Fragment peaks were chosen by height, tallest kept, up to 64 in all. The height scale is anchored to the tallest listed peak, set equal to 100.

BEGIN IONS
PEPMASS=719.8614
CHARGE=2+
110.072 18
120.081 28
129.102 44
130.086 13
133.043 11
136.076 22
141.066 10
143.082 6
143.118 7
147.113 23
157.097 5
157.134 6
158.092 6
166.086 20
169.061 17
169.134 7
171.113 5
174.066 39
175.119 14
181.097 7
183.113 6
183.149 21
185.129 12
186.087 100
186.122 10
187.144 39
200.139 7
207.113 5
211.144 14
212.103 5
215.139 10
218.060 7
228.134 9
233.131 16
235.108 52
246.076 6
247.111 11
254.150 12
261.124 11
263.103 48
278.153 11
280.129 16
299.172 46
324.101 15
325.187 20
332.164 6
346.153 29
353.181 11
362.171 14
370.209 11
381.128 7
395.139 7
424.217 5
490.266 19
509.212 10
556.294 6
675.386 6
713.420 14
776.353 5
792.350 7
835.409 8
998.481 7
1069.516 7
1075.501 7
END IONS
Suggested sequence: ANLAAYC[Carbamidomethyl]GKPINF
Reliability: very strong
Other contenders: none
Neutral mass: 1437.708 Da; Order not fixed by the main ion series: A1-N2, G8-K9, P10-I11
Annotation: 166.09 y1; 280.13 y2; 490.27 y4; 675.39 y6; 835.41 y7; 998.48 y8; 1069.52 y9; 186.09 b2; 299.17 b3; 370.21 b4; 263.10 y2-NH3; 169.06 b2-NH3; 353.18 b4-NH3; 424.22 b5-NH3; 158.09 a2; 325.19 internal PIN; 346.15 internal C[Carbamidomethyl]GK; 395.14 internal AYC[Carbamidomethyl]; 120.08 immonium F; 133.04 immonium C(cam); 136.08 immonium Y

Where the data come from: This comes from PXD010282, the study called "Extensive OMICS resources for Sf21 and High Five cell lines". Species listed for the study: Spodoptera frugiperda and Trichoplusia ni. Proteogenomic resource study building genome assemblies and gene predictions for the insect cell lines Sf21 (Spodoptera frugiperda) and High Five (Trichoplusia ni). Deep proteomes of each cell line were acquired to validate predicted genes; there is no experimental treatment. enzyme=trypsin. Charge deconvolution was applied to those fragments whose charge was readable.